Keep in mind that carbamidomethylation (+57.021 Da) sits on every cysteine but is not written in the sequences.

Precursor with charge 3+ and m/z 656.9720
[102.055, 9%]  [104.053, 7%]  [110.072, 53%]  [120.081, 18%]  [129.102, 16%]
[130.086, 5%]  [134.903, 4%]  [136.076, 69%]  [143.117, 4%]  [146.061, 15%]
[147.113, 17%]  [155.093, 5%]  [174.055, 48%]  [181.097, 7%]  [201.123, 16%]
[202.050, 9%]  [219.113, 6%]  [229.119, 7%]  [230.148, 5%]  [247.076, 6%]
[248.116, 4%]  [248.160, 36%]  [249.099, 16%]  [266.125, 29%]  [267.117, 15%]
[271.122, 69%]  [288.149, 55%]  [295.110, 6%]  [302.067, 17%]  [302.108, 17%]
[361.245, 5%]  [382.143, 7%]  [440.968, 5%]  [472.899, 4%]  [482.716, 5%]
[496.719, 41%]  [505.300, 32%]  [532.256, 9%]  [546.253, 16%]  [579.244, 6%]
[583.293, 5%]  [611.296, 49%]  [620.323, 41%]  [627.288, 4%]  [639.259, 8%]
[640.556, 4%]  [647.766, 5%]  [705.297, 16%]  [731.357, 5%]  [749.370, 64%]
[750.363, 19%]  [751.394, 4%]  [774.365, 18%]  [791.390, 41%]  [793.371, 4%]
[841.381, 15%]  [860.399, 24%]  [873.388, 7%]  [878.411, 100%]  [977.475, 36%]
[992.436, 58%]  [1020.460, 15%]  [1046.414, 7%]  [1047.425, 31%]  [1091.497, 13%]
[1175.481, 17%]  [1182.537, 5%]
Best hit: MRPPEYW(diox)VEEDGSITK (probable)
Modified residues: dioxidation on W7; Mass error: +0.3 ppm; Share of listed intensity explained: 63%; Bonds covered: 11 of 15; Measured neutral mass: 1967.894 Da
Annotated peaks: y1 at 147.113 | y2 at 248.160 | y3 at 361.245 | y5 at 505.300 | y6 at 620.323 | y7 at 749.370 | y8 at 878.411 | y9 at 977.475 | y14 2+ at 841.381 | b2 at 288.149 | b5 at 611.296 | b6 at 774.365 | b7 at 992.436 | b7 2+ at 496.719 | b8 at 1091.497 | b8 2+ at 546.253 | y1-H2O at 129.102 | y1-NH3 at 130.086 | y2-H2O at 230.148 | y7-H2O at 731.357 | y8-H2O at 860.399 | b2-NH3 at 271.122 | internal SI at 201.123 | internal VE at 229.119 | internal YW(diox) at 382.143 | imm. E at 102.055 | imm. M at 104.053 | imm. Y at 136.076

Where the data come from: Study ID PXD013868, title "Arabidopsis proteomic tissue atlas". Sample organism: Arabidopsis thaliana. Conditions of this sample: strain: Columbia-0; genotype: wild type. The enzyme used for digestion was trypsin. Instrument: Q Exactive HF, HCD.